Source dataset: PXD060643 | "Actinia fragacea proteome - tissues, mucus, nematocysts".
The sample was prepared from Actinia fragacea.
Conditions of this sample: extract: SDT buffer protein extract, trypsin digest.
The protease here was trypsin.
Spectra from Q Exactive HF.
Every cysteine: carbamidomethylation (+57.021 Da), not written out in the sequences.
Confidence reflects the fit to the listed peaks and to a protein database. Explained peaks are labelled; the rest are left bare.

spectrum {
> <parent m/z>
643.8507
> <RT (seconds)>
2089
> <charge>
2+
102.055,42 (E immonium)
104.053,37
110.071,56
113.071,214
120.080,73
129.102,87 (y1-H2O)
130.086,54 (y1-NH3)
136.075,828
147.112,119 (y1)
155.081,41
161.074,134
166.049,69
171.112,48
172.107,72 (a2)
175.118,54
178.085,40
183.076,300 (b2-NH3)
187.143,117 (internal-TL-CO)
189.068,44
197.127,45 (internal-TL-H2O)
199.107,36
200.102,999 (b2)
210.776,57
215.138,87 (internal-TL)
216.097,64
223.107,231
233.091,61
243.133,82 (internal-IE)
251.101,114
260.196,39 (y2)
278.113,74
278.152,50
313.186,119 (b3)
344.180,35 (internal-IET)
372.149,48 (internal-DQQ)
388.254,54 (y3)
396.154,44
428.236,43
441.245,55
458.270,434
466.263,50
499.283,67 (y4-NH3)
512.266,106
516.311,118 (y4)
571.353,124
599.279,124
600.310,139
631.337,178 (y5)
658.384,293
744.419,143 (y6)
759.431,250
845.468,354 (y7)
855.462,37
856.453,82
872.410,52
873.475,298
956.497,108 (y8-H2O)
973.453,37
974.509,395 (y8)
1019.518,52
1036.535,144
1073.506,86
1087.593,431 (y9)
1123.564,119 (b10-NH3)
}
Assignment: AQIETLDQQLK
Confidence in the match: confident, 99%
Runners-up: none
Formula: C55H95N15O20 | Matched intensity: 47% | Bonds covered: 9 of 10 | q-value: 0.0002 | Protein: Sorting nexin-2 (LOC116297462, A0A6P8IA27) | Position in protein: 285-295 | Precursor neutral mass: 1285.687 Da | Stretches of unproven order: A1-Q2